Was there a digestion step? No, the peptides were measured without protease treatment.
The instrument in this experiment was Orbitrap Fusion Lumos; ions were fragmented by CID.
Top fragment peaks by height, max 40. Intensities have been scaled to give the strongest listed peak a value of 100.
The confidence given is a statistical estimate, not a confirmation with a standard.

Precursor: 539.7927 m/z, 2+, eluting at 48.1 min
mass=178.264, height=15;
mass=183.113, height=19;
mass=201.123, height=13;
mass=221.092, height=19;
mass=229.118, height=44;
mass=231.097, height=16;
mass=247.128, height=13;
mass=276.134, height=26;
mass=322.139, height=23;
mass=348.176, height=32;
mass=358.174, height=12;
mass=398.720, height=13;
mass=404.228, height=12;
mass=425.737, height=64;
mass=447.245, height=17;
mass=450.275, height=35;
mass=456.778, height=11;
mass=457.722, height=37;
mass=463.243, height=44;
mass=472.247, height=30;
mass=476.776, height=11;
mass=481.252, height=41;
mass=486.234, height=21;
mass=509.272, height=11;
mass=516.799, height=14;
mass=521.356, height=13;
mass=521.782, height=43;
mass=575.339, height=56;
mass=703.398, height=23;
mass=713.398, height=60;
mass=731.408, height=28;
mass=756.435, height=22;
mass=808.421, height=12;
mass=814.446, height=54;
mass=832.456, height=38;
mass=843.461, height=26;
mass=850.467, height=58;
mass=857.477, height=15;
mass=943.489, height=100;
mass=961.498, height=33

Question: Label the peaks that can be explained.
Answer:
- y2 +EV, 247.128
- y3 +T, 348.176
- y4 +V, 447.245
- y5 +K, 575.339
- y6 +Q, 703.398
- y7 +F, 850.467
- y7++, 425.737
- b2 +EV, 229.118
- b6, 731.408
- b7 +T, 832.456
- b8 +E, 961.498
- b8++, 481.252
- b3-H2O, 358.174
- b4-H2O, 486.234
- b6-H2O, 713.398
- b7-H2O, 814.446
- b8-H2O, 943.489
- b8-H2O++, 472.247
- a2, 201.123
- internal TE, 231.097
- internal FQ, 276.134
- internal FQK, 404.228

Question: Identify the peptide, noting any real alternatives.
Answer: EVFQKVTEV, almost certain, 99%

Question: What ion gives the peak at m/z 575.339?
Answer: mz=575.339; ion=y5; description=the last 5 residues (KVTEV), charge 1+